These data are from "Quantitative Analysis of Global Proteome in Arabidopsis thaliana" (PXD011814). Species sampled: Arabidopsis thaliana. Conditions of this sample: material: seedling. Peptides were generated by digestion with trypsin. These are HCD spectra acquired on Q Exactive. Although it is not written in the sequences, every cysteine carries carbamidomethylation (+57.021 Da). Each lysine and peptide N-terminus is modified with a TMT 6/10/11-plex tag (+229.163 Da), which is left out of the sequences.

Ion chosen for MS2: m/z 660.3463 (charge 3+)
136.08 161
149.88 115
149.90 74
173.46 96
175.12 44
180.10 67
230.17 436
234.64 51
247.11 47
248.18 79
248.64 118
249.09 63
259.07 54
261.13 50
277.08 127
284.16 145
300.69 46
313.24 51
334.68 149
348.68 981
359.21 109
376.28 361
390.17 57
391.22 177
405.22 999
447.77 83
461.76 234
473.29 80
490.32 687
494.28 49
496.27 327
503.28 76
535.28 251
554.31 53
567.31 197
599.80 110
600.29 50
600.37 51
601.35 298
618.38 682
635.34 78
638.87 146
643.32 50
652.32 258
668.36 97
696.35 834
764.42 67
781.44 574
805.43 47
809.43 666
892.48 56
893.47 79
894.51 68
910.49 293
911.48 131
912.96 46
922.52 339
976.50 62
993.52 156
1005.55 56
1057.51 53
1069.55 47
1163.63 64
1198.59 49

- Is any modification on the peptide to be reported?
  Yes, oxidation on M7.

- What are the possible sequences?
  EHAELLM[Oxidation]EYQNK
ID confidence: 99%

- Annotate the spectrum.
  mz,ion
136.08,immonium Y
230.17,cleaved tag
248.64,b2^2+
249.09,int M[Oxidation]E-CO
259.07,int M[Oxidation]E-H2O
261.13,int LM[Oxidation]
277.08,int M[Oxidation]E
284.16,b3^2+
348.68,b4^2+
359.21,b1
376.28,y1
390.17,int LM[Oxidation]E
391.22,y4^2+
405.22,b5^2+
461.76,b6^2+
473.29,y2-NH3
490.32,y2
496.27,b2
535.28,b7^2+
567.31,b3
599.80,b8^2+
601.35,y3-NH3
618.38,y3
668.36,a4
696.35,b4
764.42,y4-NH3
781.44,y4
809.43,b5
910.49,y5
922.52,b6
993.52,y6-CH4SO
1005.55,b7-CH4SO
1057.51,y6
1069.55,b7
1198.59,b8

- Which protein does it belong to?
  Ferritin-3, chloroplastic (FER3, Q9LYN2), residues 143 to 154; number of other genes with the same peptide: 1.

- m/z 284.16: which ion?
  The ion b3^2+ accounts for m/z 284.16: the first 3 residues (EHA), charge 2+.

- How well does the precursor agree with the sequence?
  Calculation gives m/z 660.3485, hence an error of -3.3 ppm.

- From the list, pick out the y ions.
  y1, y2, y3, y4, y5 and y6.